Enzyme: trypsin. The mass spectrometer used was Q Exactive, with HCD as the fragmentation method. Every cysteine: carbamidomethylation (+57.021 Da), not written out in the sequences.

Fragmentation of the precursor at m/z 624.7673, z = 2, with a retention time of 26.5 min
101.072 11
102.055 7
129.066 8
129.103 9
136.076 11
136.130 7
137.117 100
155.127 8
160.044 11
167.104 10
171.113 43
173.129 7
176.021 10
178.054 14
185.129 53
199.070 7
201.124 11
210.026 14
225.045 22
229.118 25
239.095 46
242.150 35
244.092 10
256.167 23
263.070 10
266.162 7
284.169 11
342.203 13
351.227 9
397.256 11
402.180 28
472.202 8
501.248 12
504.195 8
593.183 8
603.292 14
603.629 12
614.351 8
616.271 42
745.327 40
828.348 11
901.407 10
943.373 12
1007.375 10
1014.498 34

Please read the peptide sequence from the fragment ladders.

A precursor at m/z 624.7673 with charge 2+ means a neutral mass of 1247.520 Da.

Beginning at water plus a proton (19.018), read the y ions from the C-terminus:
y1 185.129: +166.111 = R(+10.01)
y3 402.180: +217.051 = possibly C(+57.02) + G (order not shown)
y4 501.248: +99.068 = V
y5 616.271: +115.023 = D
y6 745.327: +129.056 = E
Interval from the last y ion to the full peptide (MH+): 503.20 = a gap of unknown composition

b ions read from the N-terminal end; the starting point is a proton (1.007):
b2 171.113: +170.106 = possibly A + V, or G + L/I (order not shown)
b3 242.150: +71.037 = A
b(n) 1007.375: +765.225 = a gap of unknown composition
MH+ less water exceeds the last b ion by 223.14, corresponding to a gap of unknown composition

b 242.150 plus y 745.327 differs from the neutral mass plus two protons by 262.06 = possibly D + M(+15.99) (order not shown)
b 1007.375 plus y 402.180 differs from the neutral mass plus two protons by 160.02 = C(+57.02)
b 1007.375 plus y 185.129 differs from the neutral mass plus two protons by 57.03 = G

What the steps support is <170.106>A<262.06>EDVCGR[Label:13C(6)15N(4)]; they leave the rest open.

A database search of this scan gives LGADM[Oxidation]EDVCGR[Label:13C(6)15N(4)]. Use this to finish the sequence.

The gap of 170.106 is LG, calculated 170.106.
The gap of 262.06 is DM[Oxidation], calculated 262.062.
Peptide mass: 1247.515 Da (calculated).

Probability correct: 99%
Interpreted peaks: Imm-E = 102.055; b2 = 171.113; y1 = 185.129; b3 = 242.150; GAD internal = 244.092; y3 = 402.180; y4 = 501.248; y8(2+) = 504.195; y5 = 616.271; y6 = 745.327; b9 = 1007.375